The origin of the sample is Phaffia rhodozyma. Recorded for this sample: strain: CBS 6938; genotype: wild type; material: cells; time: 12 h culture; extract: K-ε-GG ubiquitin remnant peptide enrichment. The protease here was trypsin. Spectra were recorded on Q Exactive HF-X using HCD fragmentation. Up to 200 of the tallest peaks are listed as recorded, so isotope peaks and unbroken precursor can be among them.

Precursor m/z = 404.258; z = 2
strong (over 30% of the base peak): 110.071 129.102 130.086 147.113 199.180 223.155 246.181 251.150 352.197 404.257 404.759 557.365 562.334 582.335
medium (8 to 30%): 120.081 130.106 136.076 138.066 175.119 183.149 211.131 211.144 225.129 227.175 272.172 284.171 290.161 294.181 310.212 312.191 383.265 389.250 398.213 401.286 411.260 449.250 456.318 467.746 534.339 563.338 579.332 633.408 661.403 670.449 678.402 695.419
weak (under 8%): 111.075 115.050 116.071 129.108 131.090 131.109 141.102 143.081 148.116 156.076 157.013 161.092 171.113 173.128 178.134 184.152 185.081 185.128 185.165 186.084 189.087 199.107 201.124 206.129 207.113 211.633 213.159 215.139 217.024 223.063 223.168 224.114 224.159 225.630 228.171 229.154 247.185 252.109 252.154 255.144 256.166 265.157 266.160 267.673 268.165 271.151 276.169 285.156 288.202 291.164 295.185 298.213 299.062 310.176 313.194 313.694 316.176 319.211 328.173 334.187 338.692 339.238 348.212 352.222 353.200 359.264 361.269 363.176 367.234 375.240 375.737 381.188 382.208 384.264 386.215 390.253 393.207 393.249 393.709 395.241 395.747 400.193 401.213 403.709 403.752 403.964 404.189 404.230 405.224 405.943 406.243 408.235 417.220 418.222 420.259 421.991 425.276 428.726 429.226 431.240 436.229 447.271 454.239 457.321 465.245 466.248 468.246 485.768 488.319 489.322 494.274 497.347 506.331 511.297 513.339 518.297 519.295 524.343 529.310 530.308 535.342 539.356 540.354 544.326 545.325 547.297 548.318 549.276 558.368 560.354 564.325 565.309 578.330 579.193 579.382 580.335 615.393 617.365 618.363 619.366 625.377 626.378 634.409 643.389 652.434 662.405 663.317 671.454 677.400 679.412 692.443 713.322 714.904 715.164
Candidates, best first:
- HITPLVK [very high, 99%]
Formula: C38H66N10O9
Calculated mass: 806.5014 Da
Bond coverage: 6 of 6
Organism: Phaffia rhodozyma
Precursor neutral mass: 806.501 Da
Order not fixed by the main ion series: none
Peak labels:
- 147.113: y1 +K
- 246.181: y2 +V
- 359.264: y3 +L
- 456.318: y4 +P
- 557.365: y5 +T
- 670.449: y6 +I
- 251.150: b2 +HI
- 352.197: b3 +T
- 449.250: b4 +P
- 225.129: b4 2+
- 562.334: b5 +L
- 661.403: b6 +V
- 129.102: y1-H2O
- 130.086: y1-NH3
- 228.171: y2-H2O
- 229.154: y2-NH3
- 539.356: y5-H2O
- 652.434: y6-H2O
- 334.187: b3-H2O
- 431.240: b4-H2O
- 544.326: b5-H2O
- 643.389: b6-H2O
- 223.155: a2
- 534.339: a5
- 633.408: a6
- 404.257: parent 2+
- 171.113: internal TP-CO
- 183.149: internal PL-CO
- 185.165: internal LV-CO
- 199.107: internal TP
- 211.144: internal PL
- 213.159: internal LV
- 215.139: internal IT
- 294.181: internal ITP-H2O
- 310.212: internal PLV
- 312.191: internal ITP
- 411.260: internal TPLV
- 425.276: internal ITPL
- 110.071: H immonium
- 111.075: H immonium 13C
- 130.106: y1-H2O 13C
- 131.090: y1-NH3 13C
- 131.109: y1-H2O 13C2
- 148.116: y1 13C
- 184.152: internal PL-CO 13C
- 224.159: a2 13C
- 225.630: b4 2+ 13C
- 247.185: y2 13C
- 252.154: b2 13C
- 295.185: internal ITP-H2O 13C
- 313.194: internal ITP 13C
- 353.200: b3 13C
- 404.759: parent 2+ 13C
- 457.321: y4 13C
- 535.342: a5 13C
- 540.354: y5-H2O 13C
- 545.325: b5-H2O 13C
- 558.368: y5 13C
- 563.338: b5 13C
- 634.409: a6 13C
- 662.405: b6 13C
- 671.454: y6 13C
Further peaks fit a co-eluting peptide: LLAINHK, charge 2, m/z 404.76; its peaks: b2 227.175, y2 284.171, b3 298.213, y3 398.213, y4 511.297, y5 582.335, y6 695.419